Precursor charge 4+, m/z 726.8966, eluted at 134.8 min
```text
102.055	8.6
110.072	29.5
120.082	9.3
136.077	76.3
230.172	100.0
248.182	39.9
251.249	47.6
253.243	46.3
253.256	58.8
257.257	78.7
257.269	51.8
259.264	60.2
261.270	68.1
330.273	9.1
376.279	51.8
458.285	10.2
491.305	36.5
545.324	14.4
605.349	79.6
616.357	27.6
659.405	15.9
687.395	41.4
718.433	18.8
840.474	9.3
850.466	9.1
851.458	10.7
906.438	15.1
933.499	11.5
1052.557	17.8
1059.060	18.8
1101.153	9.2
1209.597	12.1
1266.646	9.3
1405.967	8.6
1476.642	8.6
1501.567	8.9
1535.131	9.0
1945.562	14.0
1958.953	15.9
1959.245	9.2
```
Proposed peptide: RLFQAAYTEEIK[+229.1629]SYADAINDK[+229.1629] (0.99)
Precursor mass error: +4.8 ppm
Matched intensity: 44%
Backbone bonds with an ion: 10 of 20
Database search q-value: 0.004
Neutral mass: 2903.557 Da
Peak labels:
imm. E	102.055
imm. F	120.082
imm. Y	136.077
cleaved tag	230.172
y(1)	376.279
y(2)	491.305
b(4)	545.324
y(3)	605.349
b(5)	616.357
a(6)	659.405
b(6)	687.395
y(4)	718.433
b(12)^2+	840.474
b(7)	850.466
b(8)-18	933.499
b(10)	1209.597

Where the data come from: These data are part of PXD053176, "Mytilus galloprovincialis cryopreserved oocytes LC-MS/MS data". Sample source (organism): Mytilus galloprovincialis. Sample details: material: oocytes; multiplexed conditions: seawater control, DMSO 1.5 M, ethylene glycol 1.5 M, each cryoprotectant with flash freezing or monitored slow freezing; fraction: 8. Enzyme: trypsin. For these measurements the instrument was LTQ Orbitrap Elite.